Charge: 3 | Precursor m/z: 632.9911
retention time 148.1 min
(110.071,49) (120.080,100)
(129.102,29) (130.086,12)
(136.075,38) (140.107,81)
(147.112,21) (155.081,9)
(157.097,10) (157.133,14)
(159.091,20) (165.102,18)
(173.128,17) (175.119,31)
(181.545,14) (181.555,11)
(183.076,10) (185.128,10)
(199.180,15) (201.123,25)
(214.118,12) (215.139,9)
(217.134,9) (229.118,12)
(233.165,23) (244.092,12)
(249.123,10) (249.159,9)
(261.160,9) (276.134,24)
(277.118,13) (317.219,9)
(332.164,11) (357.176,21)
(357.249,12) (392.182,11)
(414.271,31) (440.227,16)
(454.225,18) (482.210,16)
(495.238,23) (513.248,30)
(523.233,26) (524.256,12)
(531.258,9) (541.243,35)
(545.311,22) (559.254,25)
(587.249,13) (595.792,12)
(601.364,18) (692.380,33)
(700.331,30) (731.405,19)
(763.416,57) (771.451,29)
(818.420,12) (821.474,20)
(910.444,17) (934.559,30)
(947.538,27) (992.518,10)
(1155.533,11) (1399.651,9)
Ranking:
1) FQTMEEK(prop)K(prop)AFMGPLK - probable
Modified residues: propionylation on K7 and propionylation on K8; Calculated mass: 1895.9525 Da; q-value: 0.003; From protein: Large ribosomal subunit protein uL3 (RPL3, P39023); Residues: 379-393; Taxon: Homo sapiens
Assignments:
147.112 → y1
357.249 → y3
414.271 → y4
545.311 → y5
692.380 → y6
763.416 → y7
947.538 → y8
276.134 → b2
129.102 → y1-18
130.086 → y1-17
120.080 → immonium F

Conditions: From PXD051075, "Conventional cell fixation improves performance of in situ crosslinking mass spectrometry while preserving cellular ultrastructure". Species listed for the study: Escherichia coli and Homo sapiens. Experimental condition: strain: A549; material: cells; treatment: 4% formaldehyde fixation; dose: 1 mM labeling reagent; time: 30 min labeling; medium: Ham's F-12K with 10% FBS. enzyme=trypsin. The peptide ions were fragmented by HCD; the mass spectrometer was Orbitrap Eclipse.